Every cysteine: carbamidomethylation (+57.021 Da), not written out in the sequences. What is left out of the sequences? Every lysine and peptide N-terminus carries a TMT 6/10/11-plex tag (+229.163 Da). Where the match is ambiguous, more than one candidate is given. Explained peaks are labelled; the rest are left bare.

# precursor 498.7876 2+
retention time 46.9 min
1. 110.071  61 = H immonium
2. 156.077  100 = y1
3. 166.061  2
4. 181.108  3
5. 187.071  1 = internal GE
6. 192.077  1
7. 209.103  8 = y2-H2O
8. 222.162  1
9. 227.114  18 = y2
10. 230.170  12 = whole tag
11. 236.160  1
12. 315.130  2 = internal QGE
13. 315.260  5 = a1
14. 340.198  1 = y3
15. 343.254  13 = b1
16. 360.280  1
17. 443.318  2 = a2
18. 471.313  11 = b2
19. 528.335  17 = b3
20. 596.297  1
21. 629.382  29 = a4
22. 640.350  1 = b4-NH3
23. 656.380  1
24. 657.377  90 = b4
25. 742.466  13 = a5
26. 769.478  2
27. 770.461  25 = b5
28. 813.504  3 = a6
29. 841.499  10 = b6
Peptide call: LQGEIAH [confident, 99%]
Chemical formula: C41[13C]4H74N11[15N]O13; Theoretical neutral mass: 995.5603 Da; Explained intensity: 97%; From protein: Keratin, type II cytoskeletal 2 epidermal (KRT2, P35908); Position in protein: 406-412; Neutral mass: 995.561 Da; Cleavage: one end was not made by the enzyme; Order taken from the database: none

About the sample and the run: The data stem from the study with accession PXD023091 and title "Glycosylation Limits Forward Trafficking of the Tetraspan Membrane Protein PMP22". The sample was prepared from Homo sapiens. Sample conditions: strain: HEK293; material: cell lysate; treatment: anti-myc co-immunoprecipitation (PMP22 bait); extract: anti-myc immunoprecipitate; method: TMT 6-plex, MudPIT LC-MS/MS. Proteolysis was carried out with trypsin. Ion dissociation was performed by HCD.